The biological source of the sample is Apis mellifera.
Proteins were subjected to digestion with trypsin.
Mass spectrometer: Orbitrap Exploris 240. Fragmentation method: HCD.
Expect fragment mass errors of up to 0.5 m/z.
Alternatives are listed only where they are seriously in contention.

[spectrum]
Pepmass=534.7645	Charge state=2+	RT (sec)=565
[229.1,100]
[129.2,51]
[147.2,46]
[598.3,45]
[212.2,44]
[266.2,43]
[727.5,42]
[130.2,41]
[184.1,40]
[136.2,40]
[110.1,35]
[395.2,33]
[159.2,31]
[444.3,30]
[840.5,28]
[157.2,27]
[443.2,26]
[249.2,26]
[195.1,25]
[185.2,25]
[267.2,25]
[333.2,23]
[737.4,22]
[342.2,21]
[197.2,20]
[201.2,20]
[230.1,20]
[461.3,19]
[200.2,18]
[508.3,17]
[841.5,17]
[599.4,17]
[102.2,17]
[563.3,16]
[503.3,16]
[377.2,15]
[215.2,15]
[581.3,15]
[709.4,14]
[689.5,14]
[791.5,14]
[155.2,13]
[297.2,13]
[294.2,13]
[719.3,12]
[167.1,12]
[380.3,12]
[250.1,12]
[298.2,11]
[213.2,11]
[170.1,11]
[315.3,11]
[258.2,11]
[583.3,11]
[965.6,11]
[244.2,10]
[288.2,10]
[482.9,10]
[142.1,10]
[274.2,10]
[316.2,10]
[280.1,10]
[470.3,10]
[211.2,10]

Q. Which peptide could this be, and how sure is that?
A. NNIEHQWK
Certainty: firm, 99%
Other candidates: none found

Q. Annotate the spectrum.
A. b2 at 229.1, y1-H2O at 129.2, y1 at 147.2, y4 at 598.3, b2-NH3 at 212.2, y5 at 727.5, Imm-H at 110.1, Imm-W at 159.2, y3-NH3 at 444.3, y6 at 840.5, y3-H2O or a4 at 443.2, y2 at 333.2, b3 at 342.2, a2 at 201.2, y3 at 461.3, y6 M+1 at 841.5, y4 M+1 at 599.4, y4-NH3 at 581.3, y5-H2O at 709.4, b6-NH3 at 719.3, y2-H2O at 315.3, b2-H2O at 211.2

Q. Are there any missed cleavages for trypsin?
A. None were missed.

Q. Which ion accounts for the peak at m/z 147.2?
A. Peak m/z 147.2 -> y1: the last residue (K), charge 1+.

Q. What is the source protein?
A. Reticulocalbin-3 (411647, A0A7M7R8D8), residues 110 to 117.

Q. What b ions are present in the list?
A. b2 and b3.